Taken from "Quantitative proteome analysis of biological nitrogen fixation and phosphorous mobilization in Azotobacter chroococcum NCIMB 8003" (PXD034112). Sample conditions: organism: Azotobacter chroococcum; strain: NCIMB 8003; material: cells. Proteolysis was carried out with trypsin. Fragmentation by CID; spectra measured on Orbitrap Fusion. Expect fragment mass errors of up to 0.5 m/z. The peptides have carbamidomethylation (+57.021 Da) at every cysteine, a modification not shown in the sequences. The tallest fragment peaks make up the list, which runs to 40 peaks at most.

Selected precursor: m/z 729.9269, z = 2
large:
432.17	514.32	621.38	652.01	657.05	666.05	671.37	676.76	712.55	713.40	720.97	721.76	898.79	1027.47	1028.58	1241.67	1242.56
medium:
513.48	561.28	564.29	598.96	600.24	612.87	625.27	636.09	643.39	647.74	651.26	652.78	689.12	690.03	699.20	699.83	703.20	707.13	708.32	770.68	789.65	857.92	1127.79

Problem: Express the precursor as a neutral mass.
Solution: 1457.839 Da, found by subtracting 1.00728 from the m/z and multiplying the difference by 2.

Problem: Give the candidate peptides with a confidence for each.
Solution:
- GSIVRGTVKEVDAK - firm, 99%

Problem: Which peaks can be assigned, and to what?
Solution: 432.17 -> y4; 561.28 -> y5; 689.12 -> y6; 513.48 -> b5; 671.37 -> b7; 1027.47 -> b10; 514.32 -> b10²⁺; 1241.67 -> b12; 621.38 -> b12²⁺; 657.05 -> b13²⁺; 643.39 -> a7; 720.97 -> p-H2O²⁺; 1028.58 -> b10+i; 1242.56 -> b12+i

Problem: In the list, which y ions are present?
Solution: y4, y5 and y6.

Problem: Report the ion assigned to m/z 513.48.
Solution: At m/z 513.48: b5, corresponding to the first 5 residues (GSIVR), charge 1+.

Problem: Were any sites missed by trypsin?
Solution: 2 found, after R5 and K9.